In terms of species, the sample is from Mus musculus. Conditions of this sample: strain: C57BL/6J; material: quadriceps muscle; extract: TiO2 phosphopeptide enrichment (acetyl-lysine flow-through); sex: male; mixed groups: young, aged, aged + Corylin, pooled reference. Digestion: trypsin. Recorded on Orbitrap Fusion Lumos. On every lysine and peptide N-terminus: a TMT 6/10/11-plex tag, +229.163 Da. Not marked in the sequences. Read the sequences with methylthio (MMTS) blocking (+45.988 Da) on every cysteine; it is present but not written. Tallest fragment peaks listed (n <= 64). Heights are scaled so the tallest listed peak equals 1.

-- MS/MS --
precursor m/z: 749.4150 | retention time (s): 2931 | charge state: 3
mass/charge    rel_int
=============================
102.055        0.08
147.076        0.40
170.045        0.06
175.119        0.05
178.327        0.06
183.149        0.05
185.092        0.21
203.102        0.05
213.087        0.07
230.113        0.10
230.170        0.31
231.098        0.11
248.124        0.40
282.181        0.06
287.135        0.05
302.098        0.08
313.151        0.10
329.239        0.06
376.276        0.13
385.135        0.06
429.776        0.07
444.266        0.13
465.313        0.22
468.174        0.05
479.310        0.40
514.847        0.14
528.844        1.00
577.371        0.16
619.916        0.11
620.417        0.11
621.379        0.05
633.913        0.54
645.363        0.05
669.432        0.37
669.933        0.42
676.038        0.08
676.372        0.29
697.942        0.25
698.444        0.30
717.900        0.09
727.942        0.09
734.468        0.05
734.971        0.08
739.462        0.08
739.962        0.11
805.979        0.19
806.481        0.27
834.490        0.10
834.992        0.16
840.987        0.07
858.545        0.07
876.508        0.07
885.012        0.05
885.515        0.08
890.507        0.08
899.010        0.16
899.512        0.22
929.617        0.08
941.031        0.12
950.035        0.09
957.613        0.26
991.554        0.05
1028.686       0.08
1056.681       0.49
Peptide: VDKGVVPLAGTDGETTTQ
Conf.: 0.99
Other possibilities: none
Calculated monoisotopic mass: 2245.2207 Da | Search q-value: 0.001 | Taxon: Mus musculus | Neutral mass: 2245.223 Da | Termini: one end was not made by the enzyme
Identified fragments:
102.055  immonium E
147.076  y1
185.092  int(TT-H2O)
203.102  int(TT)
230.113  y2-H2O
230.170  tag ion
231.098  y2-NH3
248.124  y2
282.181  int(PLA)
302.098  int(DGE)
329.239  b1
429.776  b4++
444.266  b2
479.310  b5++
528.844  b6++
577.371  b7++
633.913  b8++
669.432  b9++
669.933  b9++ 13C
697.942  b10++
698.444  b10++ 13C
739.462  b11-H2O++
739.962  b11-H2O++ 13C
805.979  b12++
806.481  b12++ 13C
834.490  b13++
834.992  b13++ 13C
858.545  b4
899.010  b14++
899.512  b14++ 13C
929.617  a5
941.031  b15-NH3++
957.613  b5
991.554  b16-NH3++
1028.686  a6
1056.681  b6